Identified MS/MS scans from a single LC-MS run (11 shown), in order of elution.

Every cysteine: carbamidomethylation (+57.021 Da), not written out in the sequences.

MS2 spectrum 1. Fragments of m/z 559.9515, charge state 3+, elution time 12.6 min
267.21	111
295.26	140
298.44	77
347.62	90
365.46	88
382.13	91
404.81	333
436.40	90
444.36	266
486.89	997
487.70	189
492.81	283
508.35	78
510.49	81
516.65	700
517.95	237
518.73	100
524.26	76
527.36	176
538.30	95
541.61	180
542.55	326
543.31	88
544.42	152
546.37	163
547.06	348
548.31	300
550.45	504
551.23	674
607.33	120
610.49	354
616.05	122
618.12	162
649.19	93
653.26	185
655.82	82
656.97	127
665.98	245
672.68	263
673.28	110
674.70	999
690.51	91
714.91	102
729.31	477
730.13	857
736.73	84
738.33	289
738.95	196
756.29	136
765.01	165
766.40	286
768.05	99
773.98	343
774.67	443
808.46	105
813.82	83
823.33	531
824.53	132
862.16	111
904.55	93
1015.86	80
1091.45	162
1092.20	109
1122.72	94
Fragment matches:
444.36: y4
808.46: y8
404.81: y8++
1091.45: y11
546.37: y11++
610.49: y12++
674.70: y14++
738.33: y15++
773.98: y16++
516.65: y16+++
618.12: b13++
766.40: b16++
492.81: b11++ or y15+++
Best candidate: MAQGAKPGEGGHLPAEK
Estimated confidence: high, 99%
Competing matches: -
Matched intensity: 30%; Bonds covered: 8 of 16; Protein: Ferredoxin-dependent glutamate synthase 1 (gltB_2, A0A136WEB2); Neutral mass: 1676.833 Da; Stretches of unproven order: G4-A5, P7-E9, G10-L13, P14-E16

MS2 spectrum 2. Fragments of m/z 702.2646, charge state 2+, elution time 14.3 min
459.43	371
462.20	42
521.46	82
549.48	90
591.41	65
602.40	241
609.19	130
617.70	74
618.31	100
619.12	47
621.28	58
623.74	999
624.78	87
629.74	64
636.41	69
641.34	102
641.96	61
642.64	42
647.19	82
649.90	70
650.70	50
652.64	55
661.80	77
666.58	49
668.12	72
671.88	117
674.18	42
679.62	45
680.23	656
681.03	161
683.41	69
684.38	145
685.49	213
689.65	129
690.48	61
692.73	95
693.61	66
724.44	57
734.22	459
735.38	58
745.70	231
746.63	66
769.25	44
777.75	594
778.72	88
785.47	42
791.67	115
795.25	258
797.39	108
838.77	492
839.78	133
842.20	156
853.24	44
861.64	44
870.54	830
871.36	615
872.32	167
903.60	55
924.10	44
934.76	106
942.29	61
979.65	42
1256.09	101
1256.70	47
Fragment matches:
462.20: y4
680.23: y6
942.29: b9
609.19: y5 or b6
795.25: y7 or b8
Best candidate: TGETGYDAM(+15.99)QGEE
Estimated confidence: fairly high, 90%
Competing matches: -
Matched intensity: 11%; Bonds covered: 2 of 12; Protein: Ammonia channel (amtB, A0A136WGT4); Neutral mass: 1402.515 Da; Stretches of unproven order: T1-D7, A8-M9, Q10-E13

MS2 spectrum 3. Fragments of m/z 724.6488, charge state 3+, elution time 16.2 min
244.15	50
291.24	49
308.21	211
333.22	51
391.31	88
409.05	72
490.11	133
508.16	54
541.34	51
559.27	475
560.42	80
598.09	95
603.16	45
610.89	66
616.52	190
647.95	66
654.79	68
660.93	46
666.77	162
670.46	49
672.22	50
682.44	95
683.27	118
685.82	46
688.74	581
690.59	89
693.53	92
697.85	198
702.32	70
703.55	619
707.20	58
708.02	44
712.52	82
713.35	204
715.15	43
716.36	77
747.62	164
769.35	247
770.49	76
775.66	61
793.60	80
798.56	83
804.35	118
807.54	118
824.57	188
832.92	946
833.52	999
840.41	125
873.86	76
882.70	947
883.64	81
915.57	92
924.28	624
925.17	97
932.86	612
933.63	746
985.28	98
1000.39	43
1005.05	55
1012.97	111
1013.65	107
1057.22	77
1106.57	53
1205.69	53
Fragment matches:
333.22: y3
559.27: y5
672.22: y6
769.35: y7
840.41: y8
1000.39: y9
598.09: y11++
654.79: y12++
690.59: y13++
747.62: y14++
804.35: y15++
832.92: y16++
882.70: y17++
932.86: y18++
1012.97: y19++
308.21: b2
409.05: b3
508.16: b4
666.77: b12++
702.32: b13++
807.54: b15++
985.28: b18++
1013.65: b19++
541.34: y5-H2O
490.11: b4-H2O
693.53: b13-H2O++
798.56: b15-H2O++
560.42: y5 M+1
770.49: y7 M+1
Best candidate: M(+15.99)CTVGNNANHGCAPIPEEGK
Estimated confidence: high, 99%
Competing matches: -
Matched intensity: 48%; Bonds covered: 17 of 19; Neutral mass: 2170.925 Da; Stretches of unproven order: H10-G11, P16-E17

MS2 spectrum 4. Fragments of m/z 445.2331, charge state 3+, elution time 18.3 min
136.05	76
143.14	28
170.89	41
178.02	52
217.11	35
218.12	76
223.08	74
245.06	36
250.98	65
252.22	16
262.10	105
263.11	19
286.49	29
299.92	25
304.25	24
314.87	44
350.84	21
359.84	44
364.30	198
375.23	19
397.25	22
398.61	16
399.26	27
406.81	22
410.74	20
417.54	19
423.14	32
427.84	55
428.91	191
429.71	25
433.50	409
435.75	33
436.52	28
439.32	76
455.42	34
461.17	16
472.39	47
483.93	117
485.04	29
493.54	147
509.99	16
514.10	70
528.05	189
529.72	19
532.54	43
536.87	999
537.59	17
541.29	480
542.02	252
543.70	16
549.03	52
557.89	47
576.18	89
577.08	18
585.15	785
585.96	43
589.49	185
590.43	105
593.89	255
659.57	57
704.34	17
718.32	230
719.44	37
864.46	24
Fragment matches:
472.39: y4
314.87: y5++
364.30: y6++
428.91: y7++
493.54: y8++
593.89: y10++
304.25: b5++
262.10: y2 or b2
528.05: b9-H2O++ or y9-H2O++
536.87: y9++ or b9++
Best candidate: FNSEEVRPISR
Estimated confidence: high, 99%
Competing matches: -
Matched intensity: 34%; Bonds covered: 6 of 10; Protein: DNA gyrase subunit A (gyrA, A0ABY6HED1); Neutral mass: 1332.677 Da; Stretches of unproven order: N2-S3, P8-R11

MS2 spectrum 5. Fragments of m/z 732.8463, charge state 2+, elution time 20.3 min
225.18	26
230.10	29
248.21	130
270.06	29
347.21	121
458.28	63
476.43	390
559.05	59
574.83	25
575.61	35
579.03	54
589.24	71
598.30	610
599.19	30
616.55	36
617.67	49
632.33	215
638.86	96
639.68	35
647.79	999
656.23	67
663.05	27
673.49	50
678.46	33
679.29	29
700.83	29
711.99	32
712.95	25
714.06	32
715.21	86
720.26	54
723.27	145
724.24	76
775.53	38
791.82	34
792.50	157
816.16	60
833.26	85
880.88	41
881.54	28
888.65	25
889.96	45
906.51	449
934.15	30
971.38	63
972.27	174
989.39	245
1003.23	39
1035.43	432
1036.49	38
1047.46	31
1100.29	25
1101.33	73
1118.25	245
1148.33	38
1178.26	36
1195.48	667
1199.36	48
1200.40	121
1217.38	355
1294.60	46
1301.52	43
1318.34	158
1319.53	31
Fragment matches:
248.21: y2
347.21: y3
476.43: y4
632.33: y6
792.50: y7
906.51: y8
1035.43: y9
1195.48: y10
598.30: y10++
1294.60: y11
647.79: y11++
270.06: b3
559.05: b5
833.26: b7
989.39: b9
1118.25: b10
1217.38: b11
1318.34: b12
230.10: y2-H2O
458.28: y4-H2O
638.86: y11-H2O++
656.23: b6-NH3
816.16: b7-NH3
971.38: b9-H2O
972.27: b9-NH3
1100.29: b10-H2O
1101.33: b10-NH3
1199.36: b11-H2O
1200.40: b11-NH3
1301.52: b12-NH3
1036.49: y9 M+1
1319.53: b12 M+1
Best candidate: GIVCENCGVEVTK
Estimated confidence: high, 99%
Competing matches: -
Matched intensity: 82%; Bonds covered: 10 of 12; Protein: DNA-directed RNA polymerase subunit beta' (rpoC, A0A5D0WIR9); Neutral mass: 1463.678 Da; Stretches of unproven order: G1-I2, G8-V9

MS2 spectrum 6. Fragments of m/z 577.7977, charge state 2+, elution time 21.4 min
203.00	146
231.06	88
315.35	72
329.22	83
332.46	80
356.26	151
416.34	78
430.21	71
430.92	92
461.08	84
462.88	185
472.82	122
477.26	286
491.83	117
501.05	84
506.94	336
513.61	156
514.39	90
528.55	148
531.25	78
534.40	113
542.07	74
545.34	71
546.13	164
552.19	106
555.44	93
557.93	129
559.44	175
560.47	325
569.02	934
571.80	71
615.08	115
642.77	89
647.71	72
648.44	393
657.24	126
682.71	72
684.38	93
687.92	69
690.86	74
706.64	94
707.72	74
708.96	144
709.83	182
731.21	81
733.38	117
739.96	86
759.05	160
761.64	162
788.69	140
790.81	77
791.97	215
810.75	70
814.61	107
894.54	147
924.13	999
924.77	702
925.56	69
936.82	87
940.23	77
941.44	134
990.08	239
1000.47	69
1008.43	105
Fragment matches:
332.46: y3
534.40: y5
648.44: y6
761.64: y7
924.77: y8
462.88: y8++
528.55: y9++
231.06: b2
894.54: b8
1008.43: b9
315.35: y3-NH3
416.34: y4-NH3
569.02: parent-H2O++
Best candidate: VMYLNTTANK
Estimated confidence: high, 99%
Competing matches: -
Matched intensity: 31%; Bonds covered: 8 of 9; Protein: Clostridial hydrophobic W (FXB42_07820, A0A5D0WNU2); Neutral mass: 1153.581 Da; Stretches of unproven order: none

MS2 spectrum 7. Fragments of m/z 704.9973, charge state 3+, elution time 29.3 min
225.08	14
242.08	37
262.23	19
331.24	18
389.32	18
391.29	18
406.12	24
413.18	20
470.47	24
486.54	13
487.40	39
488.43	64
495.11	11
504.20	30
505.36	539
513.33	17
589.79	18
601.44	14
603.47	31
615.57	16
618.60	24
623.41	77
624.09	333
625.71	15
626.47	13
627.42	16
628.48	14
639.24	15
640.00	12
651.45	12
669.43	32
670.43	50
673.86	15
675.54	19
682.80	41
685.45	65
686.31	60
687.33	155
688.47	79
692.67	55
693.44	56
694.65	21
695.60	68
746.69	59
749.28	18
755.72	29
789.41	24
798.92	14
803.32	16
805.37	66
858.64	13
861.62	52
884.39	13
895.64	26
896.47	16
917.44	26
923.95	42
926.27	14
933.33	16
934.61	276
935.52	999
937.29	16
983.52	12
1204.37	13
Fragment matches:
504.20: y4
603.47: y5
789.41: y7
682.80: y12++
805.37: b15++
685.45: y6-NH3
923.95: y17-H2O++
Best candidate: TFDNGTICASEQSVVIEDK
Estimated confidence: fairly high, 90%
Competing matches: -
Matched intensity: 7%; Bonds covered: 4 of 18; Protein: Aldehyde-alcohol dehydrogenase (adhE, A0A136WFY6); Neutral mass: 2111.970 Da; Stretches of unproven order: T1-I7, C8-Q12, S13-V14, I16-K19

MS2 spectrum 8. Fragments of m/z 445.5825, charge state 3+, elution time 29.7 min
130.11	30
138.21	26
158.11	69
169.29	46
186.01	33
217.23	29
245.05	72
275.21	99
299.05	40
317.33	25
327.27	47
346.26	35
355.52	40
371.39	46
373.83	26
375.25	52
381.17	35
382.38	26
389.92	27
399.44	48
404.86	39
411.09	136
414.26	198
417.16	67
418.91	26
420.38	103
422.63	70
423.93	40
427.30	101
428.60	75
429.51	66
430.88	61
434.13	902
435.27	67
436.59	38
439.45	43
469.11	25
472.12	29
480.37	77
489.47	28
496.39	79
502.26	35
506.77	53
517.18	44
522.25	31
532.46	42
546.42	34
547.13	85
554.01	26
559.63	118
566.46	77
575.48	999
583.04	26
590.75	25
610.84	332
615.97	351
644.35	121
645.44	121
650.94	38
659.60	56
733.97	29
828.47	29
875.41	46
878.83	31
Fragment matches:
275.21: y2
375.25: y6++
496.39: y8++
547.13: y9++
575.48: y10++
610.84: y11++
186.01: b2
158.11: a2
Best candidate: NAGTIEFLVDKK
Estimated confidence: high, 99%
Competing matches: -
Matched intensity: 30%; Bonds covered: 6 of 11; Neutral mass: 1333.726 Da; Stretches of unproven order: I5-E6, F7-D10

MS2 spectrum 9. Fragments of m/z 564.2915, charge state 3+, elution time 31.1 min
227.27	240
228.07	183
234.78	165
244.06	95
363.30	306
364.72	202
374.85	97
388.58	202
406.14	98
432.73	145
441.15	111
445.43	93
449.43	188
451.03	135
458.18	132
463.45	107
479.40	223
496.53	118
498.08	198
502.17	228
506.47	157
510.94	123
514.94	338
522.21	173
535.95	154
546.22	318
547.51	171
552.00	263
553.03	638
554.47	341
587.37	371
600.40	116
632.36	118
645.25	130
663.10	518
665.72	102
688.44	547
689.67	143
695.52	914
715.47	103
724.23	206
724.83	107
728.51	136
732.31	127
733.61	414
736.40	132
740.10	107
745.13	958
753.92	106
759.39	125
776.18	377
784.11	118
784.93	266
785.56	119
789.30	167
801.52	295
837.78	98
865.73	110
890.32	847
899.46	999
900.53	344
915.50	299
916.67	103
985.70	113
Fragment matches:
244.06: y2
587.37: y5
688.44: y6
801.52: y7
915.50: y8
458.18: y8++
514.94: y9++
753.92: y14++
789.30: y15++
663.10: b7
890.32: b9
502.17: b10++
553.03: b11++
441.15: b5-H2O or y4-H2O
645.25: b7-H2O or y12++
916.67: y8 M+1
Best candidate: IAGCGGFINITQNTPK
Estimated confidence: high, 99%
Competing matches: -
Matched intensity: 31%; Bonds covered: 8 of 15; Protein: Acetate CoA-transferase YdiF (ydiF, A0A136WE04); Neutral mass: 1689.853 Da; Stretches of unproven order: G3-F7, Q12-T14, P15-K16

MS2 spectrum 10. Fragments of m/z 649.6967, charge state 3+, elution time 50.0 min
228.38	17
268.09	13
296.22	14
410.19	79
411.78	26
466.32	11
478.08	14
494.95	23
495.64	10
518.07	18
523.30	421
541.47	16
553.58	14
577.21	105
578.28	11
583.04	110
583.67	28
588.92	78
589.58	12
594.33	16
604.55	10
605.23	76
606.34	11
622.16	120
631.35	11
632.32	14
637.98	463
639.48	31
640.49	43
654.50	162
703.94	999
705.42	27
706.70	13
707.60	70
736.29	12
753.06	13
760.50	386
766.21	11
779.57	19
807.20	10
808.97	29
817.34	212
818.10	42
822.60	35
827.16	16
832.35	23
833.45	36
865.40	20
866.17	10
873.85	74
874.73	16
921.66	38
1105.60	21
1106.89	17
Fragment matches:
707.60: y7
822.60: y8
411.78: y8++
921.66: y9
1105.60: y11
588.92: y12++
654.50: y13++
703.94: y14++
760.50: y15++
817.34: y16++
583.04: y17+++
640.49: b6
577.21: y17-H2O+++
410.19: b4-H2O
523.30: b5-H2O
Best candidate: EALNLVMAALVDPAHGVVK
Estimated confidence: high, 99%
Competing matches: -
Matched intensity: 68%; Bonds covered: 10 of 18; Protein: Acetate kinase (ackA, A0A1F2PLX2); Neutral mass: 1946.068 Da; Stretches of unproven order: E1-A2, A9-L10, P13-K19

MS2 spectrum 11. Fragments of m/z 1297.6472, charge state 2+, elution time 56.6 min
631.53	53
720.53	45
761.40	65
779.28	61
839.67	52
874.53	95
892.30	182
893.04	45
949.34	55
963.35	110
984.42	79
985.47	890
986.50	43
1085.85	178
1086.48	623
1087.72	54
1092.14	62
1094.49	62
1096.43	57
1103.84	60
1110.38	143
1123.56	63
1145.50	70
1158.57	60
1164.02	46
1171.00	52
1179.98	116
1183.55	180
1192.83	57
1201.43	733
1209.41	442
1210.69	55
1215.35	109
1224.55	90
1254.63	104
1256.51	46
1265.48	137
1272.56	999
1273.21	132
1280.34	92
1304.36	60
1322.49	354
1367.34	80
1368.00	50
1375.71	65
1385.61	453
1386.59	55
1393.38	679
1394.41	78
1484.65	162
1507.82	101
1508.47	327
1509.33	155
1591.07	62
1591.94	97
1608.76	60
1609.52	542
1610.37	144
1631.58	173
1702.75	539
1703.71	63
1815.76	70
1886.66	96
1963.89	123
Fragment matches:
985.47: y10
1086.48: y11
1201.43: y12
1272.56: y13
1385.61: y14
1484.65: y15
1631.58: y16
1702.75: y17
1815.76: y18
1886.66: y19
779.28: b7
892.30: b8
963.35: b9
1110.38: b10
1209.41: b11
1322.49: b12
1393.38: b13
1508.47: b14
1609.52: b15
1963.89: b18
1183.55: y12-H2O
1094.49: y22-H2O++
1158.57: y23-H2O++
761.40: b7-H2O
874.53: b8-H2O
1304.36: b12-H2O
1375.71: b13-H2O
986.50: y10 M+1
1386.59: y14 M+1
1394.41: b13 M+1
1509.33: b14 M+1
1610.37: b15 M+1
1703.71: y17 M+1
Best candidate: IFQFGDAIAM(+15.99)VLADTPEQAEAAAAK
Estimated confidence: high, 99%
Competing matches: -
Matched intensity: 79%; Bonds covered: 11 of 24; Neutral mass: 2593.280 Da; Stretches of unproven order: I1-D6, P16-Q18, A19-K25

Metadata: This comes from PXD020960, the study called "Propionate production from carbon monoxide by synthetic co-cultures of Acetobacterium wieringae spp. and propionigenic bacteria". The study covers Acetobacterium wieringae and Anaerotignum neopropionicum DSM 3847. The sample: strain: Acetobacterium wieringae strain JM + Anaerotignum neopropionicum DSM 3847; material: cell pellet; treatment: carbon monoxide with 20 mM acetate; medium: basal medium with 1 mM formate, 0.1 g/L yeast extract, 20 mM acetate, CO/N2/CO2 (50:30:20) headspace; time: day 15; extract: SDS lysate, in-gel trypsin digest; fraction: gel slice 1. enzyme=trypsin. Spectra from LTQ Orbitrap, fragmentation method CID. Expect fragment mass errors of up to 0.5 m/z.